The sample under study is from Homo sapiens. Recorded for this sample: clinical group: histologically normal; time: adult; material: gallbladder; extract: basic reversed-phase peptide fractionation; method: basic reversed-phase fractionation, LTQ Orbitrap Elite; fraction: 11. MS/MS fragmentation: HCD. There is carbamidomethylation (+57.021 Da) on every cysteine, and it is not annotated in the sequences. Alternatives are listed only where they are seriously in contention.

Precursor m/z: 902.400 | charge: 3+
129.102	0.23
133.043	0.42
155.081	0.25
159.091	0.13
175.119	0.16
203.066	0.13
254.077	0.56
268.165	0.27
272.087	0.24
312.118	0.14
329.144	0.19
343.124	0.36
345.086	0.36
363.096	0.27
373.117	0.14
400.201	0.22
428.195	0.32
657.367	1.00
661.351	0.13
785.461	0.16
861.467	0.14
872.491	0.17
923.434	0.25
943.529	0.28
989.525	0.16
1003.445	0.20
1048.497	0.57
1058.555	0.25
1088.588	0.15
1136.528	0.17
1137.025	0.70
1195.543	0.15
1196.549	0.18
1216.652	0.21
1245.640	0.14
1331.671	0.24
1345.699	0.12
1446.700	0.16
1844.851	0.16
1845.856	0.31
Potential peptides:
1) DSCAPGLCPDWDSWDASKPVTNAR (almost certain, 99%)
Backbone bonds with an ion: 12 of 23 | Protein match: Filamin-A (FLNA, P21333) | Residues whose order the peaks leave open: D1-S2, P5-C8, P9-W11, S13-W14, P19-A23
Identified fragments:
129.102	0.23 [?]
133.043	0.42 [C(cam) immonium]
155.081	0.25 [?]
159.091	0.13 [W immonium]
175.119	0.16 [y1]
203.066	0.13 [b2]
254.077	0.56 [?]
268.165	0.27 [int. PGL]
272.087	0.24 [?]
312.118	0.14 [?]
329.144	0.19 [?]
343.124	0.36 [?]
345.086	0.36 [b3-H2O]
363.096	0.27 [b3]
373.117	0.14 [int. CPD]
400.201	0.22 [?]
428.195	0.32 [int. PGLC]
657.367	1.00 [y6]
661.351	0.13 [?]
785.461	0.16 [y7]
861.467	0.14 [?]
872.491	0.17 [y8]
923.434	0.25 [?]
943.529	0.28 [y9]
989.525	0.16 [?]
1003.445	0.20 [?]
1048.497	0.57 [?]
1058.555	0.25 [y10]
1088.588	0.15 [?]
1136.528	0.17 [y20(2+)]
1137.025	0.70 [?]
1195.543	0.15 [?]
1196.549	0.18 [?]
1216.652	0.21 [?]
1245.640	0.14 [?]
1331.671	0.24 [y12]
1345.699	0.12 [?]
1446.700	0.16 [y13]
1844.851	0.16 [y16]
1845.856	0.31 [y16 13C]